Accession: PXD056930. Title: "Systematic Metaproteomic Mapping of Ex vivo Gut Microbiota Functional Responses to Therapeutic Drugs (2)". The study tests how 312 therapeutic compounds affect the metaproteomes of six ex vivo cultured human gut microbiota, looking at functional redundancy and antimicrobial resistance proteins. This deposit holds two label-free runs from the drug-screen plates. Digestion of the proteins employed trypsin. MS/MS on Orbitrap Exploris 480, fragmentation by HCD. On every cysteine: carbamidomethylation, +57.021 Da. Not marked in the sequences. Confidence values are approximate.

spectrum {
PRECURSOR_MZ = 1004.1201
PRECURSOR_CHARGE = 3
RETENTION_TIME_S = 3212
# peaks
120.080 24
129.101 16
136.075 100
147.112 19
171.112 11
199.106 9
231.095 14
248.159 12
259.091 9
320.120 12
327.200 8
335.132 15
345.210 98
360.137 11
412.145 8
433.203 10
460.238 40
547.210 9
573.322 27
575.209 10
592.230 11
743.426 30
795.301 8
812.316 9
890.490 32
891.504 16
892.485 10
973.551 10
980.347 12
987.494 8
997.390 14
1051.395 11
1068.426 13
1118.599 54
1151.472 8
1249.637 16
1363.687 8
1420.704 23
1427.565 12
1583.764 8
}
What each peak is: nothing assigned
Putative peptide: no peptide assigned
Measured neutral mass: 3009.338 Da